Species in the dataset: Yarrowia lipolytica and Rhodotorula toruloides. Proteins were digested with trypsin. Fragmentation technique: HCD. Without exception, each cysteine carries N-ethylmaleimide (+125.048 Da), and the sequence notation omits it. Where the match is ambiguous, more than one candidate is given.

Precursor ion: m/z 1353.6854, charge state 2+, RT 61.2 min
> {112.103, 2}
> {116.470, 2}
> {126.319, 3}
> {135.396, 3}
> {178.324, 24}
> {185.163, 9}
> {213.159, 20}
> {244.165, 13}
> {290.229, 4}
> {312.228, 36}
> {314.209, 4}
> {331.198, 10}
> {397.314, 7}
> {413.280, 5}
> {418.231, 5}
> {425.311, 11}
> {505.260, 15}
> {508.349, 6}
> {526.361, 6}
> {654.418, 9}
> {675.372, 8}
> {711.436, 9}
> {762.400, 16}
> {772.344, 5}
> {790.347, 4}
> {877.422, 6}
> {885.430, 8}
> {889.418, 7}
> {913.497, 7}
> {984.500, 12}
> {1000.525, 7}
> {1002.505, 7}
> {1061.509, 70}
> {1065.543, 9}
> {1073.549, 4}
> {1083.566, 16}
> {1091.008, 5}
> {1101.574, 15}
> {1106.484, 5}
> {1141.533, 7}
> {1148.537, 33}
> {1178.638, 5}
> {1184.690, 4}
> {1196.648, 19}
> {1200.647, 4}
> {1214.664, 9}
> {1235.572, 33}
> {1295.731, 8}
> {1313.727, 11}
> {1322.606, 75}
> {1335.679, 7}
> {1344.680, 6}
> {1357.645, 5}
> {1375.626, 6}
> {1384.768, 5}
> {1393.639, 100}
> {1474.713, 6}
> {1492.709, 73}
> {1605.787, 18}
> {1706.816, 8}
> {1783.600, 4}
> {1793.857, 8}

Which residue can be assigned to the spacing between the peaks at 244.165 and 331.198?
Measured gap 87.033 versus residue mass 87.032: a match to serine (S).

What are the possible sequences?
1. LVVITQGSDSTIVASSSPSDSGLSSSPK [almost certain]

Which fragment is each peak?
y15 (1393.639), y14 (1322.606), y16 (1492.709), y11 (1061.509), b3 (312.228), y12 (1148.537), y13 (1235.572), b2 (213.159), b12-H2O (1196.648), y17 (1605.787), y8 (762.400), b11-H2O (1083.566), b11 (1101.574), y5 (505.260), y2 (244.165), b13 (1313.727), b4 (425.311), y3 (331.198), b7 (711.436), b6 (654.418), b12 (1214.664), a2 (185.163), y7 (675.372), y19 (1793.857), b13-H2O (1295.731), b9 (913.497), b10 (1000.525), y24++ (1141.533), a4 (397.314), y9 (877.422), y15-H2O (1375.626), b5-H2O (508.349), b5 (526.361), prec-H2O++ (1344.680), y16-H2O (1474.713), y4 (418.231), b14 (1384.768), y23++ (1091.008), internal-VIT (314.209)

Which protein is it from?
Adenosine kinase (FGENESH: predicted gene_1.17, A0A0K3CAI2, Rhodotorula toruloides), residues 257 to 284.

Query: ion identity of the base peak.
The signal at m/z 1393.639 is annotated y15: the last 15 residues (ASSSPSDSGLSSSPK), charge 1+.

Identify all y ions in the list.
y2, y3, y4, y5, y7, y8, y9, y11, y12, y13, y14, y15, y16, y17, y19, y23 and y24.